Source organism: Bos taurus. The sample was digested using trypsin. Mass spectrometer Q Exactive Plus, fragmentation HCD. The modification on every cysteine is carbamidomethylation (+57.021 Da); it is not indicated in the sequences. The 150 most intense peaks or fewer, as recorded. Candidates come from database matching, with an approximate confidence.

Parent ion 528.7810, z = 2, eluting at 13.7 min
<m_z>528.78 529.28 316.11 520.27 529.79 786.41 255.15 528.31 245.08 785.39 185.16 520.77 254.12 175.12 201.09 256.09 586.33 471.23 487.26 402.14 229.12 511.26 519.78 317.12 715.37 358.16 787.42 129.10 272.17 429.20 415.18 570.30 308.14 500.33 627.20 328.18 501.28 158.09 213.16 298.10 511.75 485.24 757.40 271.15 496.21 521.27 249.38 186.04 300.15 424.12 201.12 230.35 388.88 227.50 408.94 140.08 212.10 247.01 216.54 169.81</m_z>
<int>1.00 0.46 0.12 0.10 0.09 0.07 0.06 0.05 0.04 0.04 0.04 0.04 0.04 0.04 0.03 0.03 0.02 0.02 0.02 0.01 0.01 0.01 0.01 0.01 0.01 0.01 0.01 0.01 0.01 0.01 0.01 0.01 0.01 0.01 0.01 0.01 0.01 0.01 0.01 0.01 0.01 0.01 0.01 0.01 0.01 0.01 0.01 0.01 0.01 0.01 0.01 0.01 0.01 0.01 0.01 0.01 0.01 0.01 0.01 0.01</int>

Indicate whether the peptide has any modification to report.
No, none to report.

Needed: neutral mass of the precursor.
1055.547 Da, calculated as (m/z − 1.00728) × 2.

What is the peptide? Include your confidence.
NRAEVSQPR
Match confidence: 0.99
Close rivals: none found

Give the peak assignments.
[(158.09, "y1-NH3+"), (175.12, "y1+"), (201.09, "internal AE"), (201.12, "internal EV-CO"), (229.12, "internal EV"), (254.12, "b2-NH3+"), (255.15, "y2-NH3+"), (271.15, "b2+"), (272.17, "y2+"), (300.15, "internal AEV"), (471.23, "b4+"), (487.26, "y4+"), (519.78, "precursor-H2O++"), (520.27, "precursor-NH3++"), (520.77, "precursor-NH3++ isotope"), (521.27, "precursor-NH3++ 2nd isotope"), (528.78, "precursor++"), (529.28, "precursor++ isotope"), (529.79, "precursor++ 2nd isotope"), (570.30, "b5+"), (586.33, "y5+"), (715.37, "y6+"), (785.39, "b7+"), (786.41, "y7+")]